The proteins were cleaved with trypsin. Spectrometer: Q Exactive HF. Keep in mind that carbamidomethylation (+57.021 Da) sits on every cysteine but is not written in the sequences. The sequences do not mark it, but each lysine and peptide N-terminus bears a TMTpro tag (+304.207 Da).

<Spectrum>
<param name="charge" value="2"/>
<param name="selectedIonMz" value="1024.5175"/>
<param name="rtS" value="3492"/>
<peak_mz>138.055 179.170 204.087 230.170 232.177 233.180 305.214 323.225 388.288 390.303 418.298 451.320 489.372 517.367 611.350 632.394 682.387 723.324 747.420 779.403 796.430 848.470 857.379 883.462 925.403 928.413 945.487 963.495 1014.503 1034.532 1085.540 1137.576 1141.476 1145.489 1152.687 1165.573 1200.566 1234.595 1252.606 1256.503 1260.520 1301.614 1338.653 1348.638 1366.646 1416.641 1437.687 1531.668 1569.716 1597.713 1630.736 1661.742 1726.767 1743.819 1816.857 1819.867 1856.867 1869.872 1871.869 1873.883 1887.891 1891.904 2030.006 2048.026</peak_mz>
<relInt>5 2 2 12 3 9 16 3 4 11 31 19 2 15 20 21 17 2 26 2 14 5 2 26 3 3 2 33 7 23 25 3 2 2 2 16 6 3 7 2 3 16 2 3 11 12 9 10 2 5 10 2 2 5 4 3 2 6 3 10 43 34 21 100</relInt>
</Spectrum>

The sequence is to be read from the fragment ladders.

The neutral mass of the precursor (m/z 1024.5175, 2+) is 2047.020 Da.

Series: y; read from: C-terminus; start: water plus a proton (19.018):
y1 451.320: +432.302 = K(+304.21)
y2 611.350: +160.030 = C(+57.02)
y3 682.387: +71.037 = A
y4 796.430: +114.043 = N
y5 883.462: +87.032 = S
y6 1014.503: +131.041 = M
y7 1085.540: +71.037 = A
y8 1200.566: +115.026 = D
y9 1301.614: +101.048 = T
y10 1416.641: +115.027 = D
y11 1531.668: +115.027 = D
y12 1630.736: +99.068 = V
From the end of the y ladder to the whole peptide (MH+): 417.29 = L/I with the terminal +304.21

b ions in order from the N-terminus, measured from a proton (1.007):
b1 418.298: +417.291 = L/I with the terminal +304.21
b2 517.367: +99.069 = V
b3 632.394: +115.027 = D
b4 747.420: +115.026 = D
b5 848.470: +101.050 = T
b6 963.495: +115.025 = D
b7 1034.532: +71.037 = A
b8 1165.573: +131.041 = M
b9 1252.606: +87.033 = S
b10 1366.646: +114.040 = N
b11 1437.687: +71.041 = A
b12 1597.713: +160.026 = C(+57.02)
What remains between the final b ion and the whole peptide (MH+, less water)? 432.30 = K(+304.21)

Calculated mass 2047.021 Da; matched peptide LVDDTDAMSNACK. The ladders do not distinguish L from I.

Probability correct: 0.99
Annotated peaks: 451.320 (y1 +K), 611.350 (y2 +C), 682.387 (y3 +A), 796.430 (y4 +N), 883.462 (y5 +S), 1014.503 (y6 +M), 1085.540 (y7 +A), 1200.566 (y8 +D), 1301.614 (y9 +T), 1416.641 (y10 +D), 1531.668 (y11 +D), 1630.736 (y12 +V), 418.298 (b1 +L), 517.367 (b2 +V), 632.394 (b3 +D), 747.420 (b4 +D), 848.470 (b5 +T), 963.495 (b6 +D), 1034.532 (b7 +A), 1165.573 (b8 +M), 1252.606 (b9 +S), 1366.646 (b10 +N), 1437.687 (b11 +A), 1597.713 (b12 +C), 779.403 (y4-17), 945.487 (b6-18), 1234.595 (b9-18), 1348.638 (b10-18), 390.303 (a1), 489.372 (a2), 1137.576 (a8), 1338.653 (a10), 1569.716 (a12), 2048.026 (prec), 305.214 (tag ion)